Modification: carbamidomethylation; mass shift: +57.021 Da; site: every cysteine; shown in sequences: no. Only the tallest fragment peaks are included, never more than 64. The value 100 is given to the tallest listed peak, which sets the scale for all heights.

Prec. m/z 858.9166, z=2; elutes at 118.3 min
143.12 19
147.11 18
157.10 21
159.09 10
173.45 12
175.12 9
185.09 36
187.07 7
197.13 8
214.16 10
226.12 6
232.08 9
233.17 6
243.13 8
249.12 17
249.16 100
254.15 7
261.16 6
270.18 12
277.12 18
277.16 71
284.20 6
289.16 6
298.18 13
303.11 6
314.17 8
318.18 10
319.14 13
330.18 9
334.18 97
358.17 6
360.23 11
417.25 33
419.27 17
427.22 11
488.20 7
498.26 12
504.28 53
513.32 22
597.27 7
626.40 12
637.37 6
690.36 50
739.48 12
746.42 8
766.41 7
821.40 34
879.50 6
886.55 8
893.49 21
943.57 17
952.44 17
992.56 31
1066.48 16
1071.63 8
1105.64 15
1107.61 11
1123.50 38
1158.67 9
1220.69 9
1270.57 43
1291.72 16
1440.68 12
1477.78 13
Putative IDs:
1. YLGIFGNMMWSGGGVK (near certain, 99%)
Mods: none
Theoretical neutral mass: 1715.8164 Da
Precursor mass error: +1.3 ppm
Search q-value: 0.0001
Protein match: Metallo-beta-lactamase domain protein (fprA, D5RFV7)
Neutral mass: 1715.819 Da
Order not fixed by the main ion series: Y1-L2, G13-V15
Ion assignments:
143.12 19 unknown
147.11 18 y1
157.10 21 GV internal
159.09 10 imm W
173.45 12 unknown
175.12 9 unknown
185.09 36 unknown
187.07 7 unknown
197.13 8 unknown
214.16 10 unknown
226.12 6 unknown
232.08 9 unknown
233.17 6 IF-CO internal
243.13 8 unknown
249.12 17 unknown
249.16 100 a2
254.15 7 unknown
261.16 6 IF internal
270.18 12 unknown
277.12 18 unknown
277.16 71 b2
284.20 6 LGI internal
289.16 6 unknown
298.18 13 unknown
303.11 6 GNM internal
314.17 8 unknown
318.18 10 GIF internal
319.14 13 FGN internal
330.18 9 unknown
334.18 97 b3
358.17 6 unknown
360.23 11 y4
417.25 33 y5
419.27 17 unknown
427.22 11 unknown
488.20 7 unknown
498.26 12 unknown
504.28 53 y6
513.32 22 unknown
597.27 7 unknown
626.40 12 unknown
637.37 6 unknown
690.36 50 y7
739.48 12 unknown
746.42 8 unknown
766.41 7 unknown
821.40 34 y8
879.50 6 unknown
886.55 8 unknown
893.49 21 unknown
943.57 17 unknown
952.44 17 y9
992.56 31 unknown
1066.48 16 y10
1071.63 8 unknown
1105.64 15 unknown
1107.61 11 unknown
1123.50 38 y11
1158.67 9 unknown
1220.69 9 unknown
1270.57 43 y12
1291.72 16 unknown
1440.68 12 y14
1477.78 13 unknown

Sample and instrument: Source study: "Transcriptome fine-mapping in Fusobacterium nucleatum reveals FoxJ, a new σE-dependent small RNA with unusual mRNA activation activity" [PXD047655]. The sample was taken from Fusobacterium nucleatum subsp. nucleatum ATCC 23726. Sample details: strain: ATCC 23726; material: cells; genome: NZ_CP028109.1. Proteolysis was carried out with trypsin. Instrument used: Orbitrap Fusion. Fragmentation used: HCD.